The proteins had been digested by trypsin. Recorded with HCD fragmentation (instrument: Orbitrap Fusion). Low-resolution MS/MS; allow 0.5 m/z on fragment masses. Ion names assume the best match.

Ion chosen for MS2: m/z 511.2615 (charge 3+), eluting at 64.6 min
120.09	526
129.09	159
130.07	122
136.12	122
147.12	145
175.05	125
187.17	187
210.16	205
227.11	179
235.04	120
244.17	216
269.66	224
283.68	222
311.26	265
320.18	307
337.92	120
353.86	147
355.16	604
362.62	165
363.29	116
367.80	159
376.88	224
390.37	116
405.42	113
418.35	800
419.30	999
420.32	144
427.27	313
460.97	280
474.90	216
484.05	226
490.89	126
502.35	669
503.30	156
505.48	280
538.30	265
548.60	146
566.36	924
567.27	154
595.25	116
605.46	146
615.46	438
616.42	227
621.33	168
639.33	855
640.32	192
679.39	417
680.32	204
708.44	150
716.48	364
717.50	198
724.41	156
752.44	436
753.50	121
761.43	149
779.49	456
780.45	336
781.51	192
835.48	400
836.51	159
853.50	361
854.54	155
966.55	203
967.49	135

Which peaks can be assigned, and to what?
175.05 [y1 +R], 419.30 [y3 +PM[Oxidation]], 210.16 [y3++], 566.36 [y4 +F], 283.68 [y4++], 679.39 [y5 +L], 538.30 [b4], 269.66 [b4++], 639.33 [b5 +T], 320.18 [b5++], 752.44 [b6 +L], 376.88 [b6++], 853.50 [b7 +T], 427.27 [b7++], 966.55 [b8 +L], 484.05 [b8++], 621.33 [b5-H2O], 367.80 [b6-H2O++], 835.48 [b7-H2O], 418.35 [b7-H2O++], 474.90 [b8-H2O++], 129.09 [a1], 505.48 [p-H2O+++], 120.09 [imm(F)], 420.32 [y3 M+1], 567.27 [y4 M+1], 640.32 [b5 M+1], 680.32 [y5 M+1], 753.50 [b6 M+1], 836.51 [b7-H2O M+1], 854.54 [b7 M+1], 967.49 [b8 M+1]

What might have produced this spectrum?
RHEDTLTLFPM[Oxidation]R
Probability: 99%
Also possible: none close

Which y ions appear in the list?
y1, y3, y4 and y5.

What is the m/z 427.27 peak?
Peak m/z 427.27 -> b7++: the first 7 residues (RHEDTLT), charge 2+.